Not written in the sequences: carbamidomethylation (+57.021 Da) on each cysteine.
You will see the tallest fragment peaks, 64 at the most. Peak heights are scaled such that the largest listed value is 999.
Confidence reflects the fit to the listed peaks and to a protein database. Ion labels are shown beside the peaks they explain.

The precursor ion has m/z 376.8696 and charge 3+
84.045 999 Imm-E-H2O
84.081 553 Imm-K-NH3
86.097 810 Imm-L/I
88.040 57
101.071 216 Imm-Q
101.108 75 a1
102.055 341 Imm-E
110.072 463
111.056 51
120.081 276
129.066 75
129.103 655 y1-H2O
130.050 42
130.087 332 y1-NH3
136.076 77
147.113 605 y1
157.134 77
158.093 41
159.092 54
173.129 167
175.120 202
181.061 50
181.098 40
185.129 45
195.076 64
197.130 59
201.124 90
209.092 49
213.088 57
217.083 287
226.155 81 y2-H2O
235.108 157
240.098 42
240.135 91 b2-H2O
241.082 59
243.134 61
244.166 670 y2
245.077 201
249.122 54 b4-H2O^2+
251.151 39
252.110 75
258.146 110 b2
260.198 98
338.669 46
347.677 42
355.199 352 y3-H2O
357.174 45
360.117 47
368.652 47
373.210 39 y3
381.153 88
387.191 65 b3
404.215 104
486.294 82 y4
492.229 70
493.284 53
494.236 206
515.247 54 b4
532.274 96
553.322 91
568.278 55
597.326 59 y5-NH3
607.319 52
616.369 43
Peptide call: KEEQQLEPK [0.99]
Formula: C48H81N13O18; Mass error: +4.2 ppm; Intensity explained: 60%; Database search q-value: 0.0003; Order not shown by the fragments: K1-E2

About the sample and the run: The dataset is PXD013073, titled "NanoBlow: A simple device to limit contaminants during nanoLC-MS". Source species: Mus musculus. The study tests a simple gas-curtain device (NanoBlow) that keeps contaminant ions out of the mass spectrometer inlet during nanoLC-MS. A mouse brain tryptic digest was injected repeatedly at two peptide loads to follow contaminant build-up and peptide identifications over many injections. Protease: trypsin. Acquired on Q Exactive with HCD.